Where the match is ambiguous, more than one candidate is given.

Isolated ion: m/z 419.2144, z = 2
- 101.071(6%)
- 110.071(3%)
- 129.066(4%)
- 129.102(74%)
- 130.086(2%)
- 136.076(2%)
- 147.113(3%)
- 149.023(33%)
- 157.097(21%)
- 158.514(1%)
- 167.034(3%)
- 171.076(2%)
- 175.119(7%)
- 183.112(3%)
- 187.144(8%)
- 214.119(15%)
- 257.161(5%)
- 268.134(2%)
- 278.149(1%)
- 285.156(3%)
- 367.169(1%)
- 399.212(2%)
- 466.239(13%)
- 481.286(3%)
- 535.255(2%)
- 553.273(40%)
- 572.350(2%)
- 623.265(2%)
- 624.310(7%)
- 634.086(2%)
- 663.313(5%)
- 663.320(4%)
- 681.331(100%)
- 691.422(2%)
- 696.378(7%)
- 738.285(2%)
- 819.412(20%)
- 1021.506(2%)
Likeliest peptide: GVGASGSFR
Probability: 99%
Elemental formula: C35H56N12O12
Theoretical neutral mass: 836.4141 Da
Precursor error: +0.2 ppm
Share of listed intensity explained: 74%
Cleavages seen: 5 of 8
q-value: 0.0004
Protein match: Histone H1.0 (H1-0, P07305)
Taxon: Homo sapiens
Neutral mass: 836.414 Da
Order not shown by the fragments: G1-V2, G6-F8
Assignments: 101.071 int GA-CO, 129.066 int GA, 129.102 a2, 157.097 b2, 175.119 y1, 214.119 b3, 257.161 a4, 268.134 y5-H2O²⁺, 285.156 b4, 466.239 y4, 553.273 y5, 624.310 y6, 663.313 b8, 663.320 y7-H2O, 681.331 y7

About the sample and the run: The sample was taken from Homo sapiens. DSP-crosslinked HCT116 lysates; antibody pull-down on protein G magnetic beads, on-column trypsin digestion, C18 StageTips; 50 cm PepMap column, 140 min gradient, Q Exactive Plus, data-dependent top-10 HCD; MaxQuant/Andromeda peak lists. Experimental condition: strain: HCT116; material: cells; treatment: DSP crosslinking; extract: immunoprecipitation, on-bead tryptic digest. The digest was prepared with trypsin. The instrument was Q Exactive Plus. Where isotope peaks gave a fragment's charge, it was converted to its singly charged m/z.